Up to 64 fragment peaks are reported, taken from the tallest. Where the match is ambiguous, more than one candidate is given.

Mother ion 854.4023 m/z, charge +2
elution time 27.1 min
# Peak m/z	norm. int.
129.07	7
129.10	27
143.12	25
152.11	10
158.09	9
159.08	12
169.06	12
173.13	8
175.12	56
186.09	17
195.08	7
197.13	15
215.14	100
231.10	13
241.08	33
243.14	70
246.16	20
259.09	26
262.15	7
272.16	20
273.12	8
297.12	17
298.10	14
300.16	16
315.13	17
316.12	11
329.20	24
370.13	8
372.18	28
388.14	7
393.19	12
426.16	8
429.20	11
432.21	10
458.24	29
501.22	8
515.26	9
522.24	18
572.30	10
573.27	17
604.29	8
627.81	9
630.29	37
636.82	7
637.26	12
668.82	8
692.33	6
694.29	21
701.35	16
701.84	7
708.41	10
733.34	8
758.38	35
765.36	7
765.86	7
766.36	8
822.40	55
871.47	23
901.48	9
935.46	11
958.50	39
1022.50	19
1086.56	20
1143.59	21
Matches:
1) LEEEGQSLKD[+57.0215]EM[+15.9949]AR | likely
2) LEEEGQSLK[+57.0215]DEM[+15.9949]AR | unlikely
The site of the modification is ambiguous.
Marked peaks for the leading candidate: 215.14 -> a2, 243.14 -> b2, 175.12 -> y1, 958.50 -> y8-CH4SO, 630.29 -> y5-CH4SO, 758.38 -> y6-CH4SO, 458.24 -> y4-CH4SO, 372.18 -> b3, 329.20 -> y3-CH4SO, 871.47 -> y7-CH4SO, 694.29 -> y5, 1143.59 -> y10-CH4SO, 1086.56 -> y9-CH4SO, 246.16 -> y2, 1022.50 -> y8, 522.24 -> y4, 315.13 -> internal-EGQ, 297.12 -> internal-EGQ-H2O, 298.10 -> internal-EEG-H2O, 393.19 -> y3, 316.12 -> internal-EEG, 935.46 -> y7, 572.30 -> y10-CH4SO^2, 158.09 -> y1-NH3, 273.12 -> internal-GQS, 604.29 -> y10^2, 370.13 -> internal-EEE-H2O, 501.22 -> b4, 668.82 -> y11^2, 733.34 -> y12^2, 388.14 -> internal-EEE, 636.82 -> y11-CH4SO^2

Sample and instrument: The origin of the sample is Homo sapiens. The study compares alpha-synuclein interactomes in post-mortem brain from multiple system atrophy and Parkinson's disease/dementia with Lewy bodies. It uses in-situ proximity labelling (biotinylation by antibody recognition, BAR) with antibodies against phosphorylated serine 129 alpha-synuclein (aggregates) or total alpha-synuclein, plus an antibody-omission control, on pooled forebrain (caudate/putamen) and midbrain sections. Conditions of this sample: material: post-mortem brain sections (striatum and midbrain, pooled); extract: streptavidin bead capture of BAR-biotinylated proteins. Cleavage enzyme: trypsin. The mass spectrometer used was Orbitrap Fusion, with HCD as the fragmentation method.